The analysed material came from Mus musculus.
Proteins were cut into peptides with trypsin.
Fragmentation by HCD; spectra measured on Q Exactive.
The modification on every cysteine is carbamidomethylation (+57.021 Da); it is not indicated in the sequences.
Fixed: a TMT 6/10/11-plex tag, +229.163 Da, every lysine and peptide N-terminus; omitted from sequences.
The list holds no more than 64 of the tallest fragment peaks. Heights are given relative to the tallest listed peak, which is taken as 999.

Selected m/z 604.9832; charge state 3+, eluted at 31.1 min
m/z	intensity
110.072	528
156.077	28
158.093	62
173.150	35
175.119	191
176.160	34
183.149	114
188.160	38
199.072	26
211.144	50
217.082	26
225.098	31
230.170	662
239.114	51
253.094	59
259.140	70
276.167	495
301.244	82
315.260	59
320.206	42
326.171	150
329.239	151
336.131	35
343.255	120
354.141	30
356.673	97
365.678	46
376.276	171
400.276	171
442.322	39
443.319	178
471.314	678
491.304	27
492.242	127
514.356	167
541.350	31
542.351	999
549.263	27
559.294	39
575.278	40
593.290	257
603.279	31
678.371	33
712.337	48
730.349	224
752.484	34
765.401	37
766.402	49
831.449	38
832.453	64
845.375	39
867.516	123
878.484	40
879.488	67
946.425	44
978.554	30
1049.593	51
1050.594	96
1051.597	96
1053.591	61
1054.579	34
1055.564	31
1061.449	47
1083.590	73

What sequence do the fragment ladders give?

The precursor at m/z 604.9832 with charge 3+ has a neutral mass of 1811.928 Da.

Beginning at water plus a proton (19.018), read the y ions from the C-terminus:
y1 175.119: +156.101 = R
y2 276.167: +101.048 = T
y4 492.242: +216.075 = a gap that fits D + T, or E + S (order open)
y5 593.290: +101.048 = T
y6 730.349: +137.059 = H
y7 845.375: +115.026 = D
y8 946.425: +101.050 = T
y9 1061.449: +115.024 = D
Difference between MH+ and the last y ion: 751.49 = a stretch that the mass alone does not identify

Take a proton (1.007) as the start and read the b series from the N-terminus:
b1 343.255: +342.248 = L/I with the terminal +229.16
b2 400.276: +57.021 = G
b3 471.314: +71.038 = A
b4 542.351: +71.037 = A
b6 752.484: +210.133 = a gap that fits L/I + P (order open)
b7 867.516: +115.032 = D
b9 1083.590: +216.074 = a gap that fits D + T, or E + S (order open)

Partial sequence: LGAA{210.133}DTDHT{216.075}TR. Any L could be I.

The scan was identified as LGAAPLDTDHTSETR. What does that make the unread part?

210.133 = PL (calculated 210.137)
216.075 = SE (calculated 216.075)
Whole peptide: calculated 1811.922 Da, measured 1811.928.

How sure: 99%
Interpreted peaks: 542.351 = b4, 471.314 = b3, 230.170 = tag ion, 110.072 = immonium H, 276.167 = y2, 593.290 = y5, 730.349 = y6, 175.119 = y1, 443.319 = a3, 400.276 = b2, 514.356 = a4, 326.171 = PLD internal, 492.242 = y4, 867.516 = b7, 343.255 = b1, 183.149 = PL-28 internal, 356.673 = y6-18(2+), 1083.590 = b9, 259.140 = y2-17, 158.093 = y1-17, 315.260 = a1, 253.094 = DH internal, 239.114 = HT internal, 211.144 = PL internal, 712.337 = y6-18, 1061.449 = y9, 365.678 = y6(2+), 946.425 = y8, 575.278 = y5-18, 845.375 = y7, 336.131 = TDH-18 internal, 752.484 = b6, 225.098 = DH-28 internal, 354.141 = TDH internal, 217.082 = DT internal, 199.072 = DT-18 internal